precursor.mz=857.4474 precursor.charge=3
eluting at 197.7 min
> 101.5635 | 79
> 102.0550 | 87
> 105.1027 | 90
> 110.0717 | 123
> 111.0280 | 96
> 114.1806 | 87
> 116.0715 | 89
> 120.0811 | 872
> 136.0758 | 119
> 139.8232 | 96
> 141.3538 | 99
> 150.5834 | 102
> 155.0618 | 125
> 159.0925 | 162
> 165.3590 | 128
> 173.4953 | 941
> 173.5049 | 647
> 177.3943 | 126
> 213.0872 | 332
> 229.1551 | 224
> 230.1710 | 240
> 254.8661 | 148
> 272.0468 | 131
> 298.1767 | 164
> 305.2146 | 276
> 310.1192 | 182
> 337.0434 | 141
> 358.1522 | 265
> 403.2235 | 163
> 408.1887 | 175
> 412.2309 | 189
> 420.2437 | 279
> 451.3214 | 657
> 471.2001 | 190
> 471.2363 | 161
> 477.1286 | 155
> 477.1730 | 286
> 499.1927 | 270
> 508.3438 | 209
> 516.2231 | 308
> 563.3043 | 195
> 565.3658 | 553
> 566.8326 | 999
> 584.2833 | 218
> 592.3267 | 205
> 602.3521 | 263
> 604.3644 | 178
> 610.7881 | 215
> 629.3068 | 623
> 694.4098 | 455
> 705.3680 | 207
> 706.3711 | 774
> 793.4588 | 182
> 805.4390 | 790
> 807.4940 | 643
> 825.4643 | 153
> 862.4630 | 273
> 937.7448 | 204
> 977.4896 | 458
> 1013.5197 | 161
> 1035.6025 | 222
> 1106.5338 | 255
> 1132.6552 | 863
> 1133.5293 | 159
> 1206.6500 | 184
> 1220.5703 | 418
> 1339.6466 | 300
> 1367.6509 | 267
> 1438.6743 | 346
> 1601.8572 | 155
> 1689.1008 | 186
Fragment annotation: {"E immonium": 102.0550, "F immonium": 120.0811, "internal PN(+0.98)": 213.0872, "intact tag": 305.2146, "b1": 420.2437, "y1": 451.3214, "y2": 565.3658, "y7^2+": 566.8326, "b3": 592.3267, "y8^2+": 602.3521, "y3": 694.4098, "b4": 706.3711, "b5": 805.4390, "y4": 807.4940, "b6": 862.4630, "b7": 977.4896, "y6": 1035.6025, "b8": 1106.5338, "y7": 1132.6552, "b10": 1220.5703, "a11": 1339.6466, "b11": 1367.6509, "b12": 1438.6743}
Shortlist:
  (+304.21)-DATNVGDEGGFAPN(+0.98)ILENK(+304.21) (confidence 0.95)
Mods: a TMTpro tag on the N-terminus, deamidation on N14 and a TMTpro tag on K19
Formula: C99[13C]14H178N24[15N]4O39
Precursor mass error: +1.8 ppm
Share of listed intensity explained: 52%
Observed mass: 2569.320 Da

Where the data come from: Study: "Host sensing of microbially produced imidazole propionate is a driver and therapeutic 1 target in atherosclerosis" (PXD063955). Material from Mus musculus was analysed. Proteolysis was carried out with trypsin. Which instrument and fragmentation? Orbitrap Fusion and HCD.